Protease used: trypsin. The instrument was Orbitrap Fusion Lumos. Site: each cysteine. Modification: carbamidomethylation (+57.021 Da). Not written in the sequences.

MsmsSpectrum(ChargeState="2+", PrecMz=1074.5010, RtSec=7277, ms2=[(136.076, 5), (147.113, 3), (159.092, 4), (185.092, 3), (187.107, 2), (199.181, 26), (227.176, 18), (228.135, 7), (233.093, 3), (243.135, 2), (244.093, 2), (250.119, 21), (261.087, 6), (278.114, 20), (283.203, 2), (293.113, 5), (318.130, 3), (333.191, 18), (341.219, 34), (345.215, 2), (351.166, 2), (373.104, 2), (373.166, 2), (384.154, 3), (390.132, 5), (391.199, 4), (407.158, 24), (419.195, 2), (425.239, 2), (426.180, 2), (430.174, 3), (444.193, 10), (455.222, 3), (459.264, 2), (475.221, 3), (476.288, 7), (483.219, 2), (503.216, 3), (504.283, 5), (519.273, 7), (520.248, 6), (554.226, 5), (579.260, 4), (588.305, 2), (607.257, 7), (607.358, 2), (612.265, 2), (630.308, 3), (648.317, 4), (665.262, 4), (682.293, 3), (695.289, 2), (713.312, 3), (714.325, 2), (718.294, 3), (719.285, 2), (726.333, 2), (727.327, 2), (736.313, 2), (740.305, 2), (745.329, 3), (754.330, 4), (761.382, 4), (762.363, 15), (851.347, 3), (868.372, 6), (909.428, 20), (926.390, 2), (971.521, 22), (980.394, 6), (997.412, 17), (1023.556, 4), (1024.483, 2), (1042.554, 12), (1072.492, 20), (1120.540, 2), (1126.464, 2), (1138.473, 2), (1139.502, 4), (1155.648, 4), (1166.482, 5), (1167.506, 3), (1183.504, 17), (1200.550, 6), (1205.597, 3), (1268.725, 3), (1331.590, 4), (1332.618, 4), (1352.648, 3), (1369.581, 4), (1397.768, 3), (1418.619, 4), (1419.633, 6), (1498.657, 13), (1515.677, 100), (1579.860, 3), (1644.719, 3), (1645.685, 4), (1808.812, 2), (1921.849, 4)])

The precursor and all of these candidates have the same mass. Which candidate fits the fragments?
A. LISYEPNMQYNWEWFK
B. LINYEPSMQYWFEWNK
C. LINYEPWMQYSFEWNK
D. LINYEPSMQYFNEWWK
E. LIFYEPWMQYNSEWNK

Answer: D

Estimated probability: 0.99
Peak identities:
136.076  imm(Y)
147.113  y1
159.092  imm(W)
185.092  internal PS
199.181  a2
227.176  b2
228.135  internal IN
244.093  internal NE
250.119  internal NY-CO
278.114  internal NY
293.113  internal YE
333.191  y2
341.219  b3
373.166  internal WW
391.199  internal INY
407.158  internal NYE
430.174  internal NEW
444.193  internal PSMQ
476.288  a4
504.283  b4
519.273  y3
554.226  internal YFNE
607.257  internal PSMQY
630.308  y4-H2O
648.317  y4
745.329  y5-NH3
754.330  internal PSMQYF
762.363  y5
909.428  y6
1072.492  y7
1200.550  y8
1331.590  y9
1418.619  y10
1419.633  y10 isotope
1498.657  y11-NH3
1515.677  y11
1644.719  y12